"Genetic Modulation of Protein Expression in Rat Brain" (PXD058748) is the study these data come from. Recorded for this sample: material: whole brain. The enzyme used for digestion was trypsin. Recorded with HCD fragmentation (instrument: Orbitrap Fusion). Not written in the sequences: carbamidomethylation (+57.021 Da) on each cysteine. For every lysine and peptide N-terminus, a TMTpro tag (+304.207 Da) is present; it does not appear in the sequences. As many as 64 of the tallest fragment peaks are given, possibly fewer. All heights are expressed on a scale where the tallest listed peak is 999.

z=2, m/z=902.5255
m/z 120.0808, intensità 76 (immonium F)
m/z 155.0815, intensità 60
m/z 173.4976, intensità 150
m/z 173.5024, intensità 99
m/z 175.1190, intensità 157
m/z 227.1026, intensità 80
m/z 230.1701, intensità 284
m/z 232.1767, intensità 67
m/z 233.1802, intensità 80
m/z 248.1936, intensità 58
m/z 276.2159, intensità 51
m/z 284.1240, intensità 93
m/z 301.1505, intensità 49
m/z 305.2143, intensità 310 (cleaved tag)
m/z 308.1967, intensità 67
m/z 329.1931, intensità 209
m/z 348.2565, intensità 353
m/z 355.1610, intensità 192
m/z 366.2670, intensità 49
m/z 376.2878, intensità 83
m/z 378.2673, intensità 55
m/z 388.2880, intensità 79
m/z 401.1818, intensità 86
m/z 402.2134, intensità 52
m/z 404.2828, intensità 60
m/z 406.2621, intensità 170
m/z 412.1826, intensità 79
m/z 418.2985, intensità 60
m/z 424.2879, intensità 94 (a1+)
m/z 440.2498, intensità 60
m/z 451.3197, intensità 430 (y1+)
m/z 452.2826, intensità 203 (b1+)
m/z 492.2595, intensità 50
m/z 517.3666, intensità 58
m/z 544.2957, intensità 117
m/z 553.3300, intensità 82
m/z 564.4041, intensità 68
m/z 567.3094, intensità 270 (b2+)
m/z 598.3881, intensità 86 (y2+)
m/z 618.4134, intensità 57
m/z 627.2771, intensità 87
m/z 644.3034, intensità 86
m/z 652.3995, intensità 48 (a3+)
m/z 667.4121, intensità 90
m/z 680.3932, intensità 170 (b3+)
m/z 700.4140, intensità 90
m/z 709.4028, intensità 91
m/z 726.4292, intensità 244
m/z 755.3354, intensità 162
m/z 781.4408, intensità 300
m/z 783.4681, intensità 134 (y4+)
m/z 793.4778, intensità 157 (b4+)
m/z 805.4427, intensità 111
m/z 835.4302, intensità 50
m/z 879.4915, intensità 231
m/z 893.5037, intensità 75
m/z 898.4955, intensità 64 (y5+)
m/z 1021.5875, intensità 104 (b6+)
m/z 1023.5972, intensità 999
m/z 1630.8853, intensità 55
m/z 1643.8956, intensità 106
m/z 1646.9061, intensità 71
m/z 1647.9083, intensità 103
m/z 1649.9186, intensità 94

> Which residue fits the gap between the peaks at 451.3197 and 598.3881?
The spacing comes out at 147.0684. That corresponds to phenylalanine (F), residue mass 147.0684.

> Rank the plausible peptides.
FDLLLDGQFK
Match probability: 99%

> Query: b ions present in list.
b1, b2, b3, b4 and b6.